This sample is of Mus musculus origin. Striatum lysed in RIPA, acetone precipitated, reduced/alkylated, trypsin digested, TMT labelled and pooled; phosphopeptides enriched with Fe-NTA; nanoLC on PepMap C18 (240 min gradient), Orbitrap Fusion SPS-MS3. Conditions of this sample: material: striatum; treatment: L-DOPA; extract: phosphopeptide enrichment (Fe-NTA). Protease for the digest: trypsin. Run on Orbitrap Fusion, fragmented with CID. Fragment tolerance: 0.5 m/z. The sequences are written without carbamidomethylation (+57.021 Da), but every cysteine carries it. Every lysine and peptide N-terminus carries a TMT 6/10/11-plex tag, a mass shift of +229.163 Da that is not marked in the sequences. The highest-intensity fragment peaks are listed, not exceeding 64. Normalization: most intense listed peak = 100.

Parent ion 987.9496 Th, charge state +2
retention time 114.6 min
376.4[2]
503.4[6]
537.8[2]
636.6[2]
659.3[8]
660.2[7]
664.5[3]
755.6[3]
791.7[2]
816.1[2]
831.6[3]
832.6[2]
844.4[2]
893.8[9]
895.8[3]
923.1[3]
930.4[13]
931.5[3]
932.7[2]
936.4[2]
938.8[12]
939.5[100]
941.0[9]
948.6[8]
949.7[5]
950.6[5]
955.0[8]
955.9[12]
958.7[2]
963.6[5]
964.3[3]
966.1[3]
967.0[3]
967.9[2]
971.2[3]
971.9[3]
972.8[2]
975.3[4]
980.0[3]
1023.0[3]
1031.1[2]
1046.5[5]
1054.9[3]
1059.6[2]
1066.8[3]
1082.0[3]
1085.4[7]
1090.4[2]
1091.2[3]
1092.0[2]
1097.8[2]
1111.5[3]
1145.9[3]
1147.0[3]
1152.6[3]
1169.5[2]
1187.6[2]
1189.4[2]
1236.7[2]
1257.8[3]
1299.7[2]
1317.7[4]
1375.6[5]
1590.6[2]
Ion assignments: 376.4 (y(1) +K), 659.3 (y(3) +PW), 1046.5 (y(6) +EEE), 1145.9 (y(7) +V), 503.4 (b(3) +SAD), 1187.6 (b(8)), 831.6 (b(6)-H3PO4), 1169.5 (b(8)-H2O), 938.8 (precursor-H3PO4^2)
Assignment: SADCS(ph)VEEEPWK [80%] / S(ph)ADCSVEEEPWK [10%]
These differ only in where the modification sits.
Neutral mass: 1973.885 Da